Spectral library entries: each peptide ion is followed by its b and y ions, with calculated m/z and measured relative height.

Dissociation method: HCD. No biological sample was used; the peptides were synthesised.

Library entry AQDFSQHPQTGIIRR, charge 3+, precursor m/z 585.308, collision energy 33
175.119 ... 174 [y(1)]
200.103 ... 164 [b(2)]
315.130 ... 98 [b(3)]
470.788 ... 314 [y(8)^2]
539.317 ... 149 [y(9)^2]
599.268 ... 25 [b(11)^2]
603.347 ... 81 [y(10)^2]
646.863 ... 377 [y(11)^2]
720.397 ... 474 [y(12)^2]
777.910 ... 999 [y(13)^2]
841.940 ... 22 [y(14)^2]
940.569 ... 38 [y(8)]

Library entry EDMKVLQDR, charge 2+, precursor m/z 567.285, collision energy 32
175.119 ... 235 [y(1)]
245.077 ... 250 [b(2)]
290.146 ... 68 [y(2)]
376.117 ... 44 [b(3)]
379.730 ... 206 [y(6)^2]
418.204 ... 204 [y(3)]
445.250 ... 452 [y(7)^2]
502.763 ... 124 [y(8)^2]
504.212 ... 34 [b(4)]
531.289 ... 824 [y(4)]
603.281 ... 103 [b(5)]
630.357 ... 999 [y(5)]
716.365 ... 25 [b(6)]
758.452 ... 300 [y(6)]
889.492 ... 92 [y(7)]
959.450 ... 18 [b(8)]
1004.519 ... 12 [y(8)]

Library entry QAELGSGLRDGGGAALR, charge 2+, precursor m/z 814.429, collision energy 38
175.119 ... 908 [y(1)]
200.103 ... 356 [b(2)]
288.203 ... 65 [y(2)]
329.146 ... 395 [b(3)]
359.240 ... 63 [y(3)]
430.277 ... 17 [y(4)]
442.230 ... 37 [b(4)]
487.299 ... 44 [y(5)]
493.281 ... 43 [y(10)^2]
521.791 ... 86 [y(11)^2]
544.320 ... 62 [y(6)]
565.307 ... 50 [y(12)^2]
593.818 ... 68 [y(13)^2]
601.342 ... 999 [y(7)]
643.305 ... 16 [b(7)]
650.360 ... 500 [y(14)^2]
714.881 ... 34 [y(15)^2]
716.369 ... 262 [y(8)]
750.400 ... 58 [y(16)^2]
912.490 ... 79 [b(9)]
1027.517 ... 291 [b(10)]
1141.560 ... 39 [b(12)]
1198.581 ... 18 [b(13)]
1269.618 ... 18 [b(14)]
1340.655 ... 73 [b(15)]
1453.739 ... 65 [b(16)]

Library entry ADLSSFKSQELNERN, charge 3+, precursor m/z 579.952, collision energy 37
133.061 ... 106 [y(1)]
187.071 ... 265 [b(2)]
289.162 ... 150 [y(2)]
300.155 ... 98 [b(3)]
387.187 ... 51 [b(4)]
418.204 ... 150 [y(3)]
532.247 ... 430 [y(4)]
559.283 ... 267 [y(9)^2]
632.818 ... 115 [y(10)^2]
645.331 ... 346 [y(5)]
676.334 ... 133 [y(11)^2]
719.850 ... 190 [y(12)^2]
774.374 ... 245 [y(6)]
776.392 ... 82 [y(13)^2]
833.905 ... 24 [y(14)^2]
902.433 ... 212 [y(7)]
989.465 ... 999 [y(8)]
1117.560 ... 189 [y(9)]

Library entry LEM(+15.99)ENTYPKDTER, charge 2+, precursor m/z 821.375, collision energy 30
175.119 ... 100 [y(1)]
243.134 ... 107 [b(2)]
304.162 ... 28 [y(2)]
390.169 ... 81 [b(3)]
405.209 ... 251 [y(3)]
519.212 ... 31 [b(4)]
520.236 ... 95 [y(4)]
562.273 ... 96 [y(9)^2]
626.794 ... 31 [y(10)^2]
633.255 ... 23 [b(5)]
700.312 ... 471 [y(11)^2]
734.303 ... 59 [b(6)]
734.319 ... 59 [b(12)^2]
745.384 ... 999 [y(6)]
764.833 ... 146 [y(12)^2]
897.366 ... 50 [b(7)]
908.447 ... 319 [y(7)]
1009.495 ... 209 [y(8)]
1123.538 ... 195 [y(9)]
1252.580 ... 142 [y(10)]
1399.616 ... 31 [y(11)]

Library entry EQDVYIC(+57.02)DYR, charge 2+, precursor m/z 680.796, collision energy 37
175.119 ... 133 [y(1)]
258.108 ... 42 [b(2)]
338.182 ... 999 [y(2)]
363.666 ... 2 [y(5)^2]
373.135 ... 61 [b(3)]
445.197 ... 3 [y(6)^2]
453.209 ... 54 [y(3)]
472.204 ... 9 [b(4)]
613.240 ... 220 [y(4)]
726.324 ... 260 [y(5)]
889.387 ... 449 [y(6)]
988.456 ... 113 [y(7)]
1103.483 ... 166 [y(8)]

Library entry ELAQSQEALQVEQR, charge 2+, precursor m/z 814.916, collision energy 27
175.119 ... 135 [y(1)]
243.134 ... 244 [b(2)]
303.178 ... 295 [y(2)]
314.171 ... 127 [b(3)]
432.220 ... 681 [y(3)]
442.230 ... 162 [b(4)]
529.262 ... 121 [b(5)]
531.289 ... 548 [y(4)]
550.788 ... 23 [y(9)^2]
594.304 ... 36 [y(10)^2]
657.320 ... 97 [b(6)]
658.334 ... 190 [y(11)^2]
659.347 ... 711 [y(5)]
693.852 ... 175 [y(12)^2]
772.431 ... 512 [y(6)]
786.363 ... 112 [b(7)]
843.468 ... 677 [y(7)]
857.400 ... 96 [b(8)]
970.484 ... 90 [b(9)]
972.511 ... 617 [y(8)]
1098.543 ... 64 [b(10)]
1100.569 ... 428 [y(9)]
1187.601 ... 999 [y(10)]
1197.611 ... 69 [b(11)]
1315.660 ... 169 [y(11)]
1326.654 ... 22 [b(12)]
1386.697 ... 112 [y(12)]
1454.712 ... 8 [b(13)]

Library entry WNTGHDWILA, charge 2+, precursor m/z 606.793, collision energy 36
203.139 ... 837 [y(2)]
596.258 ... 147 [b(5)]
711.284 ... 999 [b(6)]
897.364 ... 807 [b(7)]
1010.448 ... 422 [b(8)]

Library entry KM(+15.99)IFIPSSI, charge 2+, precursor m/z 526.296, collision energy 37
132.102 ... 572 [y(1)]
219.134 ... 707 [y(2)]
276.138 ... 165 [b(2)]
306.166 ... 111 [y(3)]
389.222 ... 238 [b(3)]
403.219 ... 518 [y(4)]
516.303 ... 26 [y(5)]
536.290 ... 505 [b(4)]
649.374 ... 999 [b(5)]
746.427 ... 12 [b(6)]
833.459 ... 59 [b(7)]
920.491 ... 34 [b(8)]

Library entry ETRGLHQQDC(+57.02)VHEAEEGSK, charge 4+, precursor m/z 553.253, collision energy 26
147.113 ... 128 [y(1)]
234.145 ... 25 [y(2)]
291.166 ... 89 [y(3)]
347.685 ... 86 [b(6)^2]
411.714 ... 108 [b(7)^2]
420.209 ... 37 [y(4)]
443.699 ... 92 [y(8)^2]
475.744 ... 29 [b(8)^2]
487.893 ... 150 [b(12)^3]
506.216 ... 95 [y(13)^3]
530.907 ... 163 [b(13)^3]
533.257 ... 111 [b(9)^2]
549.251 ... 999 [y(5)]
554.586 ... 32 [b(14)^3]
597.601 ... 48 [b(15)^3]
613.273 ... 39 [b(10)^2]
620.289 ... 122 [y(6)]
630.762 ... 93 [y(11)^2]
640.615 ... 125 [b(16)^3]
659.622 ... 103 [b(17)^3]
662.807 ... 119 [b(11)^2]
688.633 ... 77 [b(18)^3]
694.363 ... 107 [b(6)]
694.791 ... 48 [y(12)^2]
731.336 ... 43 [b(12)^2]
749.331 ... 129 [y(7)]